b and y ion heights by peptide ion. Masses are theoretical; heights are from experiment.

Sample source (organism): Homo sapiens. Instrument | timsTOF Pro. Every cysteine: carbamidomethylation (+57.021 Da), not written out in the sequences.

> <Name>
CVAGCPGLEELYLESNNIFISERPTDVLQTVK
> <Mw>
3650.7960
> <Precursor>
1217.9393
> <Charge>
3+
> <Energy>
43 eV
mass=260.106;height=100 "b2"
mass=331.143;height=35 "b3"
mass=347.229;height=55 "y3"
mass=388.165;height=47 "b4"
mass=475.287;height=33 "y4"
mass=548.196;height=54 "b5"
mass=645.248;height=69 "b6"
mass=686.875;height=32 "y12²⁺"
mass=687.440;height=30 "y6"
mass=702.270;height=30 "b7"
mass=815.354;height=9 "b8"
mass=987.536;height=52 "y17²⁺"
mass=1031.052;height=32 "y18²⁺"
mass=1152.116;height=44 "y20²⁺"
mass=1186.523;height=24 "b11"
mass=1233.647;height=50 "y21²⁺"
mass=1290.189;height=46 "y22²⁺"
mass=1419.232;height=45 "y24²⁺"
mass=1552.811;height=36 "y27²⁺"
mass=1696.856;height=50 "y30²⁺"

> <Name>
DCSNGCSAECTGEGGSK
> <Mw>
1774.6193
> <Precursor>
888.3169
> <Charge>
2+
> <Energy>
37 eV
mass=276.065;height=39 "b2"
mass=348.188;height=26 "y4"
mass=363.097;height=45 "b3"
mass=477.140;height=100 "b4"
mass=477.230;height=28 "y5"
mass=534.161;height=36 "b5"
mass=534.252;height=53 "y6"
mass=635.299;height=16 "y7"
mass=694.192;height=42 "b6"
mass=781.224;height=7 "b7"
mass=795.330;height=51 "y8"
mass=924.373;height=49 "y9"
mass=981.304;height=28 "b9"
mass=995.410;height=49 "y10"
mass=1082.442;height=6 "y11"
mass=1141.334;height=40 "b10"
mass=1242.473;height=16 "y12"
mass=1299.494;height=16 "y13"
mass=1413.537;height=7 "y14"
mass=1500.569;height=40 "y15"

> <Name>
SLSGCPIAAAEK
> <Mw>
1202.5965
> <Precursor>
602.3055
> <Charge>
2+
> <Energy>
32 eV
mass=276.155;height=27 "y2"
mass=288.155;height=26 "b3"
mass=345.177;height=9 "b4"
mass=347.193;height=24 "y3"
mass=418.230;height=42 "y4"
mass=489.267;height=40 "y5"
mass=505.208;height=23 "b5"
mass=602.260;height=38 "b6"
mass=602.351;height=26 "y6"
mass=699.404;height=100 "y7"
mass=715.344;height=31 "b7"
mass=859.434;height=22 "y8"
mass=916.456;height=18 "y9"
mass=1003.488;height=21 "y10"
mass=1116.572;height=31 "y11"

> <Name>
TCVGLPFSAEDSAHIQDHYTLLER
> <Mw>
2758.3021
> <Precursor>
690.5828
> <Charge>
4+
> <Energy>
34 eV
mass=262.086;height=43 "b2"
mass=361.154;height=32 "b3"
mass=417.246;height=42 "y3"
mass=418.175;height=100 "b4"
mass=466.253;height=38 "y7²⁺"
mass=523.767;height=32 "y8²⁺"
mass=530.330;height=72 "y4"
mass=531.260;height=14 "b5"
mass=628.312;height=43 "b6"
mass=631.377;height=7 "y5"
mass=712.868;height=40 "y11²⁺"
mass=748.386;height=23 "y12²⁺"
mass=775.381;height=42 "b7"
mass=791.902;height=58 "y13²⁺"
mass=794.441;height=72 "y6"
mass=849.416;height=29 "y14²⁺"
mass=862.413;height=18 "b8"
mass=913.937;height=40 "y15²⁺"
mass=931.500;height=36 "y7"
mass=949.456;height=24 "y16²⁺"
mass=992.972;height=30 "y17²⁺"
mass=1046.526;height=52 "y8"
mass=1066.506;height=36 "y18²⁺"
mass=1115.032;height=46 "y19²⁺"
mass=1115.497;height=38 "b20²⁺"
mass=1174.585;height=7 "y9"
mass=1200.085;height=29 "y21²⁺"
mass=1287.669;height=16 "y10"
mass=1424.728;height=18 "y11"